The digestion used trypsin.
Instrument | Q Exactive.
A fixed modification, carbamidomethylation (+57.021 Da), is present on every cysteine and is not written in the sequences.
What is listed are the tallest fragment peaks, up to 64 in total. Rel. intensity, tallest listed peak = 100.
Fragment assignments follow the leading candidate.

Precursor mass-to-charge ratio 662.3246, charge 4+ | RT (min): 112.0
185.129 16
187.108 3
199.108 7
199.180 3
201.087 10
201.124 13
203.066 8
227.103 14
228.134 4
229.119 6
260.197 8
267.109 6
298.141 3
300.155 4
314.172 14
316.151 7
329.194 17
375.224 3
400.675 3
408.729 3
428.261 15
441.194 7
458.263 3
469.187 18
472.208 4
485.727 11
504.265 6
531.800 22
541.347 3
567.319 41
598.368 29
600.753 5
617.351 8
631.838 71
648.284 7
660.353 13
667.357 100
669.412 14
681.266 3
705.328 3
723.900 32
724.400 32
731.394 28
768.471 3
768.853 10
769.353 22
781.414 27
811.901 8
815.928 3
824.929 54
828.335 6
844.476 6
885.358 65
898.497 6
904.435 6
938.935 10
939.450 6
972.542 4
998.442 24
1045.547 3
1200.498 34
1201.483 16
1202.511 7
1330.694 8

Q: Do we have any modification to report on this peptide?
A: None.

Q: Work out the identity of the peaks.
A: LA internal = 185.13; SV internal = 187.11; AE internal = 201.09; IS internal = 201.12; SD internal = 203.07; DL internal = 229.12; EH internal = 267.11; ISD-H2O internal = 298.14; DLA internal = 300.16; LAE internal = 314.17; ISD internal = 316.15; y7 2+ = 408.73; a4 = 441.19; y8 2+ = 458.26; b4 = 469.19; y9 2+ = 531.80; y10 2+ = 567.32; b11 2+ = 600.75; y11 2+ = 631.84; y6 = 660.35; y12 2+ = 667.36; b6 = 681.27; y13 2+ = 723.90; y13 2+ isotope = 724.40; y14 2+ = 781.41; y15-H2O 2+ = 815.93; y15 2+ = 824.93; b7 = 828.34; b8 = 885.36; y8-NH3 = 898.50; b9 = 998.44; b11 = 1200.50

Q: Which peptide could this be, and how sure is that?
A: AMEHPDFGISDLAEAFVRPSVAMR [confident, 99%]